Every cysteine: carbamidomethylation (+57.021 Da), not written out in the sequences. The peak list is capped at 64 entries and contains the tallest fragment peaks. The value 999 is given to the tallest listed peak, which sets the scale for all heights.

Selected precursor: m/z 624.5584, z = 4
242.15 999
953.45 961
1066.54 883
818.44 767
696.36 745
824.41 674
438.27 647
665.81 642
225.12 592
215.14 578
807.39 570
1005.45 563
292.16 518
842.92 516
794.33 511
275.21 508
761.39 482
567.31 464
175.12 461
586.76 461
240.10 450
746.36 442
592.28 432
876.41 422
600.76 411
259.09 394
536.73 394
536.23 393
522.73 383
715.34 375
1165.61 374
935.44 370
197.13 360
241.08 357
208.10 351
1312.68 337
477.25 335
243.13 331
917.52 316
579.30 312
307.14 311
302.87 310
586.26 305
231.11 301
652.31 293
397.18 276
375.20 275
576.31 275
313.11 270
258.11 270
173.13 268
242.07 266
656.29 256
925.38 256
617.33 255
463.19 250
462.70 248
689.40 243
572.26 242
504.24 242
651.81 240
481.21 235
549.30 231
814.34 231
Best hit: LQQFFNHHMFVLEQEEYKK
Chance of being right: 99%
Alternative assignments: none close
Error: -2.3 ppm
Matched intensity: 39%
Measured neutral mass: 2494.204 Da
Order not shown by the fragments: L1-Q2, Q3-M9
Identified fragments:
* 225.12 = b2-NH3
* 242.15 = b2
* 275.21 = y2
* 438.27 = y3
* 536.23 = internal FNHH
* 549.30 = y4-H2O
* 567.31 = y4
* 592.28 = b9 2+
* 665.81 = b10 2+
* 696.36 = y5
* 715.34 = b11 2+
* 807.39 = y6-NH3
* 824.41 = y6
* 935.44 = y7-H2O
* 953.45 = y7
* 1066.54 = y8
* 1165.61 = y9
* 1312.68 = y10

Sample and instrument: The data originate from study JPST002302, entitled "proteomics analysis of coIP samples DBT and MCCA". Sample organism: Mus musculus. The protease used was trypsin. Precursors were fragmented using HCD; instrument: Q Exactive.